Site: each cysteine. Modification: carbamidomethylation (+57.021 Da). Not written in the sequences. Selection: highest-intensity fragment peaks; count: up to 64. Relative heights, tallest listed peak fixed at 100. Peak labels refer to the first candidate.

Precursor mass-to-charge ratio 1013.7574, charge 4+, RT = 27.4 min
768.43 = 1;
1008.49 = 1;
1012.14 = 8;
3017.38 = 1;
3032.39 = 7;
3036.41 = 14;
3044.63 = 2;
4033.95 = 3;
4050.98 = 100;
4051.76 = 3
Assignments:
y14(2+)	768.43
Peptide: GCQHSQGAEVNTISEHTETLHLSPHITTDLVVQGVEK
Est. probability: 0.60
Next best: -
Precursor neutral mass: 4051.000 Da

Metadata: The biological source of the sample is Mus musculus. Recorded for this sample: material: bone marrow myeloma cells; treatment: immunoprecipitation with anti-YBX1 antibody; extract: YBX1 immunoprecipitate, in-gel trypsin digest. Proteolysis was carried out with trypsin. Acquired on Q Exactive HF with CID.